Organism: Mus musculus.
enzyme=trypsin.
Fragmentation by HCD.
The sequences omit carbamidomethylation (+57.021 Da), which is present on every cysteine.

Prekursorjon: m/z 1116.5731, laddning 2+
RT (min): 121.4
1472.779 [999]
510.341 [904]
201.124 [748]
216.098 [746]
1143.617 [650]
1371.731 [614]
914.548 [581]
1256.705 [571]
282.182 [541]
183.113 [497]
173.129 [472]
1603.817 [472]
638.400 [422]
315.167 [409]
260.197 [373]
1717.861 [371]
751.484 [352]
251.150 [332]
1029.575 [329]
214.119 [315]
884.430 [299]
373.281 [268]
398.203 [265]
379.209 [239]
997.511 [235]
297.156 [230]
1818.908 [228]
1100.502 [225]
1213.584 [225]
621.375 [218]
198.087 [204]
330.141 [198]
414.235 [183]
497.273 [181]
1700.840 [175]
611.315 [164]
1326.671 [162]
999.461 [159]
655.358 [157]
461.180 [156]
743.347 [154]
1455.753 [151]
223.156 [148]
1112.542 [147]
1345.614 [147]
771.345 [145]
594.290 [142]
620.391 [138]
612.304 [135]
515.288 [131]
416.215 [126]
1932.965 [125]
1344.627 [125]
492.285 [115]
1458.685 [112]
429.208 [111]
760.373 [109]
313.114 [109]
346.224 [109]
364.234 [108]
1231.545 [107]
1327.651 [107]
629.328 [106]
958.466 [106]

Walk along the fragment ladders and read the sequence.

Precursor record: m/z 1116.5731 | charge 2+ | neutral mass 2231.132 Da.

Beginning at water plus a proton (19.018), read the y ions from the C-terminus:
y2 260.197: +241.179 = a gap, perhaps K + L/I
y3 373.281: +113.084 = L/I
y4 510.341: +137.060 = H
y5 638.400: +128.059 = Q
y6 751.484: +113.084 = L/I
y7 914.548: +163.064 = Y
y8 1029.575: +115.027 = D
y9 1143.617: +114.042 = N
y10 1256.705: +113.088 = L/I
y11 1371.731: +115.026 = D
y12 1472.779: +101.048 = T
y13 1603.817: +131.038 = M
y14 1717.861: +114.044 = N
y15 1818.908: +101.047 = T
y16 1932.965: +114.057 = N
Last y -> MH+ (whole peptide): 299.17 = a gap, perhaps L/I + W

Starting from a proton (1.007), the b series reads from the N-terminus:
b2 201.124: +200.117 = a gap, perhaps L/I + S, or T + V
b4 414.235: +213.111 = a gap, perhaps G + R, or N + V
b5 515.288: +101.053 = T
b6 629.328: +114.040 = N
b7 760.373: +131.045 = M

Given the precursor mass, the b ion at 201.124 and the y ion at 1932.965 break bonds that are 99.06 apart: V

These steps get as far as {200.117}VNTNMTDLNDYLQHL{241.179}, leaving the gaps open. Any L could be I.

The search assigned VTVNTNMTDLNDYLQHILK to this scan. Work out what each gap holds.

200.117 = VT (calculated 200.116)
241.179 = LK (calculated 241.179)
Total: 2231.126 Da calculated, 2231.132 Da from the precursor.

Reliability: 99%
Matched peaks:
260.197  y2
373.281  y3
510.341  y4
638.400  y5
751.484  y6
914.548  y7
1029.575  y8
1143.617  y9
1256.705  y10
1371.731  y11
1472.779  y12
1603.817  y13
1717.861  y14
1818.908  y15
1932.965  y16
201.124  b2
414.235  b4
515.288  b5
629.328  b6
760.373  b7
621.375  y5-NH3
1455.753  y12-NH3
1700.840  y14-NH3
958.466  y16-NH3(2+)
183.113  b2-H2O
282.182  b3-H2O
497.273  b5-H2O
611.315  b6-H2O
612.304  b6-NH3
743.347  b7-NH3
173.129  a2
198.087  int NT-H2O
214.119  int VN
216.098  int NT
223.156  int HI-CO
251.150  int HI
297.156  int TVN-H2O
315.167  int TVN
330.141  int NTN
364.234  int HIL
379.209  int LQH
416.215  int TVNT
429.208  int VNTN
461.180  int NTNM